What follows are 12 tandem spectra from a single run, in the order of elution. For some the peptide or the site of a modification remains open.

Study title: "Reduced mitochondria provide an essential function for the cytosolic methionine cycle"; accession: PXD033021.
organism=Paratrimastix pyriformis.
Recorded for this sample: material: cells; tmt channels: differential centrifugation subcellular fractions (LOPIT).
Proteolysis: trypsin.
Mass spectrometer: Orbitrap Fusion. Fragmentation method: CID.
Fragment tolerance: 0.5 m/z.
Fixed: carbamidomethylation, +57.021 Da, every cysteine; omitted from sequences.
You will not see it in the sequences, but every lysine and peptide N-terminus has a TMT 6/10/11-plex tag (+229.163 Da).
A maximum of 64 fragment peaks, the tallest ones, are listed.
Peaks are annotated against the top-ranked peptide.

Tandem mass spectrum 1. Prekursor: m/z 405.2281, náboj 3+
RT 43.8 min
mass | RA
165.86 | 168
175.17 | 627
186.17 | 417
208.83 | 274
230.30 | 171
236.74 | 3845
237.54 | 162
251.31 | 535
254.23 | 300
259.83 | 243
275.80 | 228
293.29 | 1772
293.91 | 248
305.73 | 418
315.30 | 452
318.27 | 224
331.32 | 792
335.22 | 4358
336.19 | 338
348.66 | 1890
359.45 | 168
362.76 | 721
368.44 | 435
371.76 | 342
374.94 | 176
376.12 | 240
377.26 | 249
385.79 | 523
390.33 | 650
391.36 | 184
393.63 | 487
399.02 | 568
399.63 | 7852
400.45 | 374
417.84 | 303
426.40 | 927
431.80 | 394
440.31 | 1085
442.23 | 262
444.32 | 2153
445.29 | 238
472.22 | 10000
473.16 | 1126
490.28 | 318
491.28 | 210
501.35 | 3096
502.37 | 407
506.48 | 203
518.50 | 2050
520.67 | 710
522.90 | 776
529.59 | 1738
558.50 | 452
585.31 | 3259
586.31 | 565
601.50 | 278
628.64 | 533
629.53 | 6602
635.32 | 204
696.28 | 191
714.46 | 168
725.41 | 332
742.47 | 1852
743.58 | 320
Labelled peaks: y1 175.17, y2 335.22, y3 472.22, y3²⁺ 236.74, y4 585.31, y4²⁺ 293.29, y6²⁺ 385.79, y7²⁺ 442.23, b1 331.32, b2 444.32, b3 501.35, b4 629.53, b5 742.47, b5²⁺ 371.76, b6²⁺ 440.31, b2-H2O 426.40, y5-NH3²⁺ or y5-H2O²⁺ 348.66, parent-H2O³⁺ 399.63, b2+i 445.29, y3+i 473.16, b3+i 502.37, y4+i 586.31, b5+i 743.58
Hits: {"TLGQLHCR": "firm, 99%"}
Monoisotopic mass: 1212.6600 Da; Precursor mass error: +2.0 ppm; Matched intensity: 76%; Bonds covered: 7 of 7; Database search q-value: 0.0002; Species: Paratrimastix pyriformis; Stretches of unproven order: none

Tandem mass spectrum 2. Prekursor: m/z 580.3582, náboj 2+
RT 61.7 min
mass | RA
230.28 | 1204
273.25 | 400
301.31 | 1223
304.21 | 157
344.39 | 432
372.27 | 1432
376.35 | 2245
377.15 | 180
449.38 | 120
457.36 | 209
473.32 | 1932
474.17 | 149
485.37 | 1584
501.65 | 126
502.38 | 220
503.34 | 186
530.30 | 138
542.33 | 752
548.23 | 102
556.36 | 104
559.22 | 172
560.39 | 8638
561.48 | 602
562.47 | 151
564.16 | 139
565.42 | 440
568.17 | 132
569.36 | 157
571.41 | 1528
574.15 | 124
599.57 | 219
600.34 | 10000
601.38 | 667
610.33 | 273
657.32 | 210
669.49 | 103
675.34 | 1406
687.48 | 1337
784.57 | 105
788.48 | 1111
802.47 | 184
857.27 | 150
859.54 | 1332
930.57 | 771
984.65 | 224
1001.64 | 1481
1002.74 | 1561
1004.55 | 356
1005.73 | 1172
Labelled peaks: y1 376.35, y2 473.32, y3 560.39, y4 675.34, y5 788.48, y6 859.54, b1 301.31, b2 372.27, b3 485.37, b4 600.34, b5 687.48, y3-H2O 542.33, y4-H2O 657.32, a1 273.25, a2 344.39, a3 457.36, parent-H2O²⁺ 571.41, y1+i 377.15, y2+i 474.17, y3+i 561.48, b4+i 601.38
Hits: {"AALDSPK": "fair, 75%", "AAIDSPK": "speculative, 25%"}
Mass alone cannot separate the I and L versions.

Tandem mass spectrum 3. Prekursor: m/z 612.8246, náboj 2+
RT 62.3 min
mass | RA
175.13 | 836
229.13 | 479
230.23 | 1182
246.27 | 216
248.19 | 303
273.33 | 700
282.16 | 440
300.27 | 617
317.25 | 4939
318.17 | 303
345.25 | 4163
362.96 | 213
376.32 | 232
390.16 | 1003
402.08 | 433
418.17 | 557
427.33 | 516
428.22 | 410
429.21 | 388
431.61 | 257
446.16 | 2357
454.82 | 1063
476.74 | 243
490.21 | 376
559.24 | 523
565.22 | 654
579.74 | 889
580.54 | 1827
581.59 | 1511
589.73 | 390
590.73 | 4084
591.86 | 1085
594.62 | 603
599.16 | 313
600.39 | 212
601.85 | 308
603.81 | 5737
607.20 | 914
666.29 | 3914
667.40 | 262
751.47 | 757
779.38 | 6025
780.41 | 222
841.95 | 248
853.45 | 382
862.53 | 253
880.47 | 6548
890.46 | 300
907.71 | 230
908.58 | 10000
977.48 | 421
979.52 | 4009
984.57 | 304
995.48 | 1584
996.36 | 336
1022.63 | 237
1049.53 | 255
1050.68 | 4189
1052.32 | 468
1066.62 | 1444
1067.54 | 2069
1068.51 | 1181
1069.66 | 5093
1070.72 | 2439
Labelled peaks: y1 175.13, y2 246.27, y7 779.38, y7²⁺ 390.16, y8 880.47, b1 345.25, b4 666.29, b6 908.58, b7 979.52, b8 1050.68, y2-NH3 229.13, y8-H2O 862.53, b6-H2O 890.46, a2 418.17, a5 751.47, y3 or a1 317.25, y4 or b2 446.16, parent-H2O²⁺ 603.81, b4+i 667.40, y7+i 780.41
Hits: {"DTYGIEAAR": "firm, 99%"}
Monoisotopic mass: 1223.6349 Da; Precursor mass error: -0.2 ppm; Matched intensity: 60%; Bonds covered: 6 of 8; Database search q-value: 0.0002; Species: Paratrimastix pyriformis; Stretches of unproven order: Y3-G4, I5-E6

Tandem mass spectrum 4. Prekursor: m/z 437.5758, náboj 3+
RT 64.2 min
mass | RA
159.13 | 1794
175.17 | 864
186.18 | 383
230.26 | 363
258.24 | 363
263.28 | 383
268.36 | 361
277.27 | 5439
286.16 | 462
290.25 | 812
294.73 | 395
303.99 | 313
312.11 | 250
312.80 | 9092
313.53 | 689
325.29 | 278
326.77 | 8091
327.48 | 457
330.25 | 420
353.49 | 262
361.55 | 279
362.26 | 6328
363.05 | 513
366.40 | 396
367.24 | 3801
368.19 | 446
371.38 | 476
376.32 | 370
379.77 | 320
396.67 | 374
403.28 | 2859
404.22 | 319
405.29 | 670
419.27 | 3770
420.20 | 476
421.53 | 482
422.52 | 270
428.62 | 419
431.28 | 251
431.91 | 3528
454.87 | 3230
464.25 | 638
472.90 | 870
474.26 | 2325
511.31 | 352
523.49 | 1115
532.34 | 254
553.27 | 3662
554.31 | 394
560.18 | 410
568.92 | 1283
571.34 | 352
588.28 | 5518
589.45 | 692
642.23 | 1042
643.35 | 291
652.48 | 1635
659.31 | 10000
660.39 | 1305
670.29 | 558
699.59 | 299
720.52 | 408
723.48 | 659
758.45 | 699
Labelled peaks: y1 175.17, y2 290.25, y3 403.28, y4 474.26, y5 588.28, y5²⁺ 294.73, y6 659.31, y6²⁺ 330.25, y7 758.45, y7²⁺ 379.77, y8²⁺ 472.90, b1 367.24, b2 553.27, b2²⁺ 277.27, b3 652.48, b3²⁺ 326.77, b4 723.48, b4²⁺ 362.26, b5²⁺ 419.27, b6²⁺ 454.87, b7²⁺ 511.31, b8²⁺ 568.92, parent-H2O³⁺ 431.91, W immonium 159.13, b1+i 368.19, y3+i 404.22, b2+i 554.31, y5+i 589.45, y6+i 660.39
Hits: {"HWVANALDR": "firm, 99%"}
Monoisotopic mass: 1309.7094 Da; Precursor mass error: -2.9 ppm; Matched intensity: 75%; Bonds covered: 8 of 8; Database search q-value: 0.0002; Species: Paratrimastix pyriformis; Stretches of unproven order: none

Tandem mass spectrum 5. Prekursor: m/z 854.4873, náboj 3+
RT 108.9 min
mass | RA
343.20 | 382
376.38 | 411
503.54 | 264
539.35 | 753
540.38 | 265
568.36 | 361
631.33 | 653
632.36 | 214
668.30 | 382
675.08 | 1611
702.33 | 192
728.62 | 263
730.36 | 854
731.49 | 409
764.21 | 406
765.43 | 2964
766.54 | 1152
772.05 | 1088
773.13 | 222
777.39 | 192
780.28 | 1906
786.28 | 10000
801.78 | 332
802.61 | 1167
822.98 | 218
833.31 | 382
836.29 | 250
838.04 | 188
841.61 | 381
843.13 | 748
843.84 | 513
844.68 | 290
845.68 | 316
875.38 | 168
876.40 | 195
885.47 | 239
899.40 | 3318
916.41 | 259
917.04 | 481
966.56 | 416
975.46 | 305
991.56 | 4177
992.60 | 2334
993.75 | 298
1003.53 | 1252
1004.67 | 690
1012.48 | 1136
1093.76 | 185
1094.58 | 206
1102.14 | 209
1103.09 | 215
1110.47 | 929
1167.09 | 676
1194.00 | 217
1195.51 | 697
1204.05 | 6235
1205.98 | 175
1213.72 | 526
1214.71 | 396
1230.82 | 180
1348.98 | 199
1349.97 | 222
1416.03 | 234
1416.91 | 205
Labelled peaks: y1 376.38, y2 539.35, y3 668.30, y4 765.43, y6 991.56, y7²⁺ 675.08, y9²⁺ 780.28, y14²⁺ 1110.47, b1 343.20, b3 631.33, b4 730.36, b6 1003.53, b8 1213.72, b9²⁺ 786.28, b11²⁺ 899.40, b13²⁺ 1012.48, y2+i 540.38, b3+i 632.36, y4+i 766.54, y6+i 992.60, b6+i 1004.67, b8+i 1214.71
Hits: {"LCQVLCPIKPEPEYK": "firm, 99%"}
Monoisotopic mass: 2560.4366 Da; Precursor mass error: +1.4 ppm; Matched intensity: 64%; Bonds covered: 10 of 14; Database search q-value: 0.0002; Species: Paratrimastix pyriformis; Stretches of unproven order: C2-Q3, L5-C6, P7-I8, P10-E11

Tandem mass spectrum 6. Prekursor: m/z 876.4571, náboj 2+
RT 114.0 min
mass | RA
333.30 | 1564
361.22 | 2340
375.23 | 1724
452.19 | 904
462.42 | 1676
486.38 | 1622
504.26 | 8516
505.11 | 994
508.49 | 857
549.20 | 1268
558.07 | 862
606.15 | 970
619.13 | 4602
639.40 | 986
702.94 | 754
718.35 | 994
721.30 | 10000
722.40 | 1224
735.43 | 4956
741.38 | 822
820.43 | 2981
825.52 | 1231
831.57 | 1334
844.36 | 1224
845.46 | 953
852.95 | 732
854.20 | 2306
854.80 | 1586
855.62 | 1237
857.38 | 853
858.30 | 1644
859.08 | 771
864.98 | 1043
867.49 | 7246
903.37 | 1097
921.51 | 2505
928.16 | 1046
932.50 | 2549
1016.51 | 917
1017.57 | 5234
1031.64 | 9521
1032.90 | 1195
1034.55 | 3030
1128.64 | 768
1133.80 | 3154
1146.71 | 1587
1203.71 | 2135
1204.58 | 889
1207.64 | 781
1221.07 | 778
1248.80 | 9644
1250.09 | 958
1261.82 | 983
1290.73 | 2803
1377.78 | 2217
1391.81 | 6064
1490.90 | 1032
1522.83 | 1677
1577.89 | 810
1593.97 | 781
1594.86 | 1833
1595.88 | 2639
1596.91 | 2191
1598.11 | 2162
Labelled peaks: y3 375.23, y4 504.26, y6 718.35, y7 831.57, y8 932.50, y9 1031.64, y10 1146.71, y11 1203.71, y12 1290.73, y13 1391.81, b1 361.22, b2 462.42, b3 549.20, b5 721.30, b6 820.43, b7 921.51, b8 1034.55, b9 1133.80, b10 1248.80, b11 1377.78, b12 1490.90, b13 1577.89, y4-H2O 486.38, y10-H2O 1128.64, b8-H2O 1016.51, a1 333.30, parent-H2O²⁺ 867.49, y4+i 505.11, b5+i 722.40, y11+i 1204.58
Hits: {"MTSGDVTLVDELSR": "firm, 99%"}
Monoisotopic mass: 1750.8974 Da; Precursor mass error: +1.3 ppm; Matched intensity: 64%; Bonds covered: 13 of 13; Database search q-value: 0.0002; Species: Paratrimastix pyriformis; Stretches of unproven order: none

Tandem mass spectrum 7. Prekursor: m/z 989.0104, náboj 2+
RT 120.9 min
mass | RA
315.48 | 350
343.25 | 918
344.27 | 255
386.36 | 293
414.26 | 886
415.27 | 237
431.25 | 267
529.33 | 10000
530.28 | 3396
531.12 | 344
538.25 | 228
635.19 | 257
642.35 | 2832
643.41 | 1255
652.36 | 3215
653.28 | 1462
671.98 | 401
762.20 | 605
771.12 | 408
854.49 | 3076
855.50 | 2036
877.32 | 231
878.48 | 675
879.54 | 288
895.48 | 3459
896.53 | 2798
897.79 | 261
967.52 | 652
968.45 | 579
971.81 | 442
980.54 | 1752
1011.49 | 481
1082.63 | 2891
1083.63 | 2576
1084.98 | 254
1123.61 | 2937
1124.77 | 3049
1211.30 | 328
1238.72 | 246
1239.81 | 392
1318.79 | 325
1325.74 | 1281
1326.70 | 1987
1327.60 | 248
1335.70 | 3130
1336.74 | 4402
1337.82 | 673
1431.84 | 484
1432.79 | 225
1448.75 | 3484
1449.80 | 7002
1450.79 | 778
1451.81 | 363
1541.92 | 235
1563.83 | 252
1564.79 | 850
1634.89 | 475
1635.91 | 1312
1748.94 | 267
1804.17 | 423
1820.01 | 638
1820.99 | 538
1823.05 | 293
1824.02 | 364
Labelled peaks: y4 538.25, y5 652.36, y7 895.48, y9 1123.61, y10 1238.72, y11 1335.70, y12 1448.75, y13 1563.83, y14 1634.89, b1 343.25, b2 414.26, b3 529.33, b4 642.35, b6 854.49, b7 967.52, b8 1082.63, b10 1325.74, y7-NH3 878.48, y12-NH3 1431.84, a2 386.36, b2+i 415.27, b3+i 530.28, b4+i 643.41, y5+i 653.28, b6+i 855.50, y7-NH3+i 879.54, y12-NH3+i 1432.79
Hits: {"LADLPDLDQDNTYVR": "firm, 99%"}
Monoisotopic mass: 1976.0054 Da; Precursor mass error: +0.4 ppm; Matched intensity: 58%; Bonds covered: 10 of 14; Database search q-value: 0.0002; Species: Paratrimastix pyriformis; Stretches of unproven order: Q9-D10, T12-R15

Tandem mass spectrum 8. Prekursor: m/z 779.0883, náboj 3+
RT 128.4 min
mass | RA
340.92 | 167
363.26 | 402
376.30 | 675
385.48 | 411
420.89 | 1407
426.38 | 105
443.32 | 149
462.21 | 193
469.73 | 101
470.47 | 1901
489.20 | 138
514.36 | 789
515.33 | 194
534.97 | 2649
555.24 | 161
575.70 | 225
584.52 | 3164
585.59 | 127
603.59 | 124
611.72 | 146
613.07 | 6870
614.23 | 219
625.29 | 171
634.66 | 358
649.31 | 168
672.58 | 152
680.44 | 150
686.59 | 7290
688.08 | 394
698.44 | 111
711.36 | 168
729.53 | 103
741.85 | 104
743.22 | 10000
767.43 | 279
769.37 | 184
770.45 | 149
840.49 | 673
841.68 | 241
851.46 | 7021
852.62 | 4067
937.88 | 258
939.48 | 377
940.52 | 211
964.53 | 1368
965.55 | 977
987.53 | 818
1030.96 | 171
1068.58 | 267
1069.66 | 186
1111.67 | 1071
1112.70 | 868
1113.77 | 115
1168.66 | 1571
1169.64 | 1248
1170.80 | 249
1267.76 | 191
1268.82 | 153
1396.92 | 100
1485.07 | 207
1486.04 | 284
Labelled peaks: y3 363.26, y7 851.46, y8 964.53, y9 1111.67, y10 1168.66, y11²⁺ 634.66, b3 443.32, b4 514.36, b6 698.44, b8 840.49, b8²⁺ 420.89, b9 939.48, b9²⁺ 470.47, b10 1068.58, b10²⁺ 534.97, b11²⁺ 584.52, b12²⁺ 613.07, b13²⁺ 686.59, b14²⁺ 743.22, b18²⁺ 987.53, b4+i 515.33, b8+i 841.68, y7+i 852.62, b9+i 940.52, y8+i 965.55, b10+i 1069.66, y9+i 1112.70, y10+i 1169.64
Hits: {"AAAAPSAAVEVGFIPEYVSTR": "firm, 99%"}
Monoisotopic mass: 2334.2423 Da; Precursor mass error: +0.4 ppm; Matched intensity: 90%; Bonds covered: 11 of 20; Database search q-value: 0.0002; Species: Paratrimastix pyriformis; Stretches of unproven order: A1-A3, P5-S6, P15-V18, S19-R21

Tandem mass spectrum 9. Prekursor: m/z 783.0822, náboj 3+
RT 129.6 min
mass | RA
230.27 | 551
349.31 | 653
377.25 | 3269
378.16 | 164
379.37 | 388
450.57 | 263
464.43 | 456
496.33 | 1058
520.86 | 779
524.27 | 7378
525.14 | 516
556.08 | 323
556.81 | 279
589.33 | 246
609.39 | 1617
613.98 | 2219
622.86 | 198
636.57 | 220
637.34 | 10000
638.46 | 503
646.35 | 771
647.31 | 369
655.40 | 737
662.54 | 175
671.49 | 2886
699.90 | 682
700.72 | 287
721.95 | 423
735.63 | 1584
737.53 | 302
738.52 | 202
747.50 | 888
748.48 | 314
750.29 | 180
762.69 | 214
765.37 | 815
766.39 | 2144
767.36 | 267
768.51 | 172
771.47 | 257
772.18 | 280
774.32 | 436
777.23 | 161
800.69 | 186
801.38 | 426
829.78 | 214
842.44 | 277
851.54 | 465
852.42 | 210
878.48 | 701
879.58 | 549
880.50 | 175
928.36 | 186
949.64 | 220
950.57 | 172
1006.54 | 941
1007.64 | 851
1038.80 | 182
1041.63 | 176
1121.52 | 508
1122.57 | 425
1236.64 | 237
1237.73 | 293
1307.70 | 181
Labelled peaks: y5 589.33, y6 646.35, y7 747.50, y8 878.48, y9 949.64, y10 1006.54, y11 1121.52, y12 1236.64, y13 1307.70, b4²⁺ 379.37, b6²⁺ 464.43, b7²⁺ 520.86, b9²⁺ 613.98, b10²⁺ 671.49, b11²⁺ 699.90, b12²⁺ 735.63, b14-H2O²⁺ 842.44, y6+i 647.31, y7+i 748.48, y11+i 1122.57
Hits: {"REIEGLLADDGAMTGPFGLR": "firm, 99%"}
Monoisotopic mass: 2346.2205 Da; Precursor mass error: +1.8 ppm; Matched intensity: 28%; Bonds covered: 11 of 19; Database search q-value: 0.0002; Species: Paratrimastix pyriformis; Stretches of unproven order: R1-E4, G5-L6, P16-R20

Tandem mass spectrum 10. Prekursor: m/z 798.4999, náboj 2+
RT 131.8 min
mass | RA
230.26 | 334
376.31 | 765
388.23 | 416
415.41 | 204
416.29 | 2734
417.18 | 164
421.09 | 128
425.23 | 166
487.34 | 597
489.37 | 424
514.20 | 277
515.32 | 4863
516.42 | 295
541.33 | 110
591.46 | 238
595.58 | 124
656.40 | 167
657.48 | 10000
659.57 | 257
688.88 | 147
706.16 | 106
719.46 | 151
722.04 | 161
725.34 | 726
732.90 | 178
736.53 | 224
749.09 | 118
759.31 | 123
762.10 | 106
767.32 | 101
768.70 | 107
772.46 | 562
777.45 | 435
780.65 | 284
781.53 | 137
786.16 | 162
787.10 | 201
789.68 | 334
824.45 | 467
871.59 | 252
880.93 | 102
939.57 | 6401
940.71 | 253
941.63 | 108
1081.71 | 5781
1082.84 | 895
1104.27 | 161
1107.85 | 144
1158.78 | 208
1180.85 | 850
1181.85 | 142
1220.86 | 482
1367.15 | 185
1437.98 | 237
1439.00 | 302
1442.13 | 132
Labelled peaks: y1 376.31, y2 489.37, y4 657.48, y5 772.46, y6 871.59, y8 1081.71, y9 1180.85, b1 416.29, b2 515.32, b4 725.34, b5 824.45, b6 939.57, b9 1220.86, a1 388.23, a2 487.34, parent-H2O²⁺ 789.68, b1+i 417.18, b2+i 516.42, b6+i 940.71, y8+i 1082.84, y9+i 1181.85
Hits: {"WVPIVDPAIK": "firm, 99%"}
Monoisotopic mass: 1594.9852 Da; Precursor mass error: +0.0 ppm; Matched intensity: 86%; Bonds covered: 7 of 9; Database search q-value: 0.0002; Species: Paratrimastix pyriformis; Stretches of unproven order: P3-I4, P7-A8

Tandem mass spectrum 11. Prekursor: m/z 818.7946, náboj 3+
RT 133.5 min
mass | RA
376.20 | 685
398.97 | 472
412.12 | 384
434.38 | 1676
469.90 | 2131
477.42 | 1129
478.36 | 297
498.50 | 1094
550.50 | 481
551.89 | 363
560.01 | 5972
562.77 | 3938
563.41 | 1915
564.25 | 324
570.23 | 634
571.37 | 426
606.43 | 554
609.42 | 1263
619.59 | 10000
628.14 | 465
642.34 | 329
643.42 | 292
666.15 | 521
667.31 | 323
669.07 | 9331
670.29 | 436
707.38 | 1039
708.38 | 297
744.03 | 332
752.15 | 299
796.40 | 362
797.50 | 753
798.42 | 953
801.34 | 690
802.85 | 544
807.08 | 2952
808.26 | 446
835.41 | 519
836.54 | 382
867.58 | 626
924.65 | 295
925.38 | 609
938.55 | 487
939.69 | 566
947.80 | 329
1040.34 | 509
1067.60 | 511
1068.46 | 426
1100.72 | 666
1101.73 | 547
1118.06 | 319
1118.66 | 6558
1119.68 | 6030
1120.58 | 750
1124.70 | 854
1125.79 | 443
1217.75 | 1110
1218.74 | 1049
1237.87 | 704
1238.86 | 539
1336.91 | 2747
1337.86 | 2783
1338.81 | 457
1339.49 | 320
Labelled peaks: y2 477.42, y3 606.43, y4 707.38, y7 1118.66, y7²⁺ 560.01, y8 1217.75, y8²⁺ 609.42, y9²⁺ 666.15, b7 867.58, b7²⁺ 434.38, b8 938.55, b8²⁺ 469.90, b9²⁺ 498.50, b10 1124.70, b10²⁺ 562.77, b11 1237.87, b11²⁺ 619.59, b12 1336.91, b12²⁺ 669.07, y7-H2O 1100.72, y2+i 478.36, y4+i 708.38, b10+i 1125.79, y8+i 1218.74, b11+i 1238.86, b12+i 1337.86
Hits: {"LVDAPAAAGEIVPWQTETK": "firm, 99%"}
Monoisotopic mass: 2453.3572 Da; Precursor mass error: +2.0 ppm; Matched intensity: 68%; Bonds covered: 9 of 18; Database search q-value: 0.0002; Species: Paratrimastix pyriformis; Stretches of unproven order: L1-A7, P13-Q15, T18-K19

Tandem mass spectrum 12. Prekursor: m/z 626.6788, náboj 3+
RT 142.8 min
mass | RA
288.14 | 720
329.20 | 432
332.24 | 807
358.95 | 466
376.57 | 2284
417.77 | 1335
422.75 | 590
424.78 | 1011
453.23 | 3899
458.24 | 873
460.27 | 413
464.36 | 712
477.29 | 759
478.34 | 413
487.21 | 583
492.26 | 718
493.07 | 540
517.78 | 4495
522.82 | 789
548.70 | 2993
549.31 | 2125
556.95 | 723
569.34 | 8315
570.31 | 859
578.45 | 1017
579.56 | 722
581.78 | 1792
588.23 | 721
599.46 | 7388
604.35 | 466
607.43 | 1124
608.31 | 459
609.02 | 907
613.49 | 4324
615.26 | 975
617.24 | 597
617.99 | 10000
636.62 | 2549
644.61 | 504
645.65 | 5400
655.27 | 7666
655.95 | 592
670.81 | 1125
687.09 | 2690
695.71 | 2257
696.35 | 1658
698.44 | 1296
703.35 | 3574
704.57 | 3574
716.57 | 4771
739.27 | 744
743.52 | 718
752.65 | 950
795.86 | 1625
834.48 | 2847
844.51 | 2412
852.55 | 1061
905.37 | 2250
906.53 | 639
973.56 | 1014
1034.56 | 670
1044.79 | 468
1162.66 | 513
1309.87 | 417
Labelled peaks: y2 288.14, y5 569.34, y6 716.57, y6²⁺ 358.95, y7 844.51, y7²⁺ 422.75, y8 973.56, y8²⁺ 487.21, y9²⁺ 522.82, y10²⁺ 588.23, b3 604.35, b4 703.35, b5 834.48, b5²⁺ 417.77, b6 905.37, b6²⁺ 453.23, b7 1034.56, b7²⁺ 517.78, b8 1162.66, b8²⁺ 581.78, b9²⁺ 655.27, b11²⁺ 739.27, b12²⁺ 795.86, b13²⁺ 852.55, y6-H2O 698.44, y5+i 570.31, b6+i 906.53
Hits: {"LCTVMAEQFPALLR": "firm, 99%"}
Monoisotopic mass: 1877.0106 Da; Precursor mass error: +2.1 ppm; Matched intensity: 46%; Bonds covered: 10 of 13; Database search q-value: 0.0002; Species: Paratrimastix pyriformis; Stretches of unproven order: L1-T3, P10-A11